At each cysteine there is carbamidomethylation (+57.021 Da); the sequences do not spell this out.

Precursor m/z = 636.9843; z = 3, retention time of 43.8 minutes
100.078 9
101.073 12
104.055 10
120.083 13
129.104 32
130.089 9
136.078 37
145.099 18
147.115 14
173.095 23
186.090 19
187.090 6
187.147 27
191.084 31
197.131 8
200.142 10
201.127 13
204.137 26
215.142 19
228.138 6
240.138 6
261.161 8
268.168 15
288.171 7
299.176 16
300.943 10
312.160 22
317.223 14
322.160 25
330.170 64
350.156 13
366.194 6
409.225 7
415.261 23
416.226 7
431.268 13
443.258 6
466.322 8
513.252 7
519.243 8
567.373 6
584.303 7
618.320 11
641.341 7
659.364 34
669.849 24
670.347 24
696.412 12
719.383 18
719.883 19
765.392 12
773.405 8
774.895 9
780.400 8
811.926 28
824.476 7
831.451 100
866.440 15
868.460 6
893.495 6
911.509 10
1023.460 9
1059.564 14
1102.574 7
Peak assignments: y1 = 147.115; y3 = 317.223; y6 = 659.364; y7 = 773.405; y10 = 1102.574; y14 2+ = 780.400; b2 = 350.156; b8 = 1023.460; y1-H2O = 129.104; y1-NH3 = 130.089; a2 = 322.160; Imm-M = 104.055; Imm-Y = 136.078
Rank 1: YWAEKETDLNPNMGIK, fairly confident
Modified residues: none; Chemical formula: C85H129N21O27S; Mass error: +11.7 ppm; Intensity explained: 21%; Cleavages seen: 7 of 15; Order taken from the database: Y1-W2, A3-E6, T7-D8, P11-M13, G14-I15
Another precursor seems to contribute: RPVITEQSMTFVEENK [z=3] - y2 = 261.161; b4 = 466.322; b5 = 567.373; y5 = 618.320; b6 = 696.412; y6 = 765.392; b7 = 824.476; y7 = 866.440; b8 = 911.509

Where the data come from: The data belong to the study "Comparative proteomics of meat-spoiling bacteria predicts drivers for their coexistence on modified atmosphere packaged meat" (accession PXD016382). Sample conditions: material: bacterial cells; medium: meat simulation medium; time: exponential growth phase. The peptides result from digestion with trypsin. Precursors were fragmented using HCD; instrument: Q Exactive HF-X.